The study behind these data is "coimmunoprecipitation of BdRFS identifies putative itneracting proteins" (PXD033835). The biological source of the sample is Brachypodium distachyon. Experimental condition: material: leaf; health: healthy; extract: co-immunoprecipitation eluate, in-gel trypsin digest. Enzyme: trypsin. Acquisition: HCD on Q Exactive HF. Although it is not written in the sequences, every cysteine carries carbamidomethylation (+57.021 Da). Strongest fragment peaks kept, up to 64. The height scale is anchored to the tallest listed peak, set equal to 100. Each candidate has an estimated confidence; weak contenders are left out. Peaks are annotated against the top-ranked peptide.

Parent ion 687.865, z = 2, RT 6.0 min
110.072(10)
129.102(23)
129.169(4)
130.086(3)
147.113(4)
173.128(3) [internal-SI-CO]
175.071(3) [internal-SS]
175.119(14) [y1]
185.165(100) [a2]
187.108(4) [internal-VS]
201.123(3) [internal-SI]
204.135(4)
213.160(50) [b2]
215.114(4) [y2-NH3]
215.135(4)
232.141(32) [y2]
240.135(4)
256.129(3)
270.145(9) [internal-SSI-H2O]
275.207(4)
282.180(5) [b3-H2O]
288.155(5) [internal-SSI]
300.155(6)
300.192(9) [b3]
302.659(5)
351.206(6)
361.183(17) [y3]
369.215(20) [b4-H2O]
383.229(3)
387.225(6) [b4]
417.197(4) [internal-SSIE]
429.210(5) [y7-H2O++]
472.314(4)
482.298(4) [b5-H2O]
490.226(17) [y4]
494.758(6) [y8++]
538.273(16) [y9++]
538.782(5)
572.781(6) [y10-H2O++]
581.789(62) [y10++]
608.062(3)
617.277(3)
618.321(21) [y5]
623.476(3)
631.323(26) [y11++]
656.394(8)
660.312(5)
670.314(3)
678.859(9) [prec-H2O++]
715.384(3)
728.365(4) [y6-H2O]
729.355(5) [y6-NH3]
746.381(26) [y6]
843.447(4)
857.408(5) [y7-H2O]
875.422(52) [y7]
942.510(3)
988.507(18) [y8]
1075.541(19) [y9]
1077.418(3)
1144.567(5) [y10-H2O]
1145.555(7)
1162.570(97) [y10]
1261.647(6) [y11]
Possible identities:
1) IVSSIEQKEEGR, 0.99
Calculated monoisotopic mass: 1373.7151 Da
Intensity explained: 83%
Bonds covered: 11 of 11
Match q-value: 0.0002
Order not fixed by the main ion series: none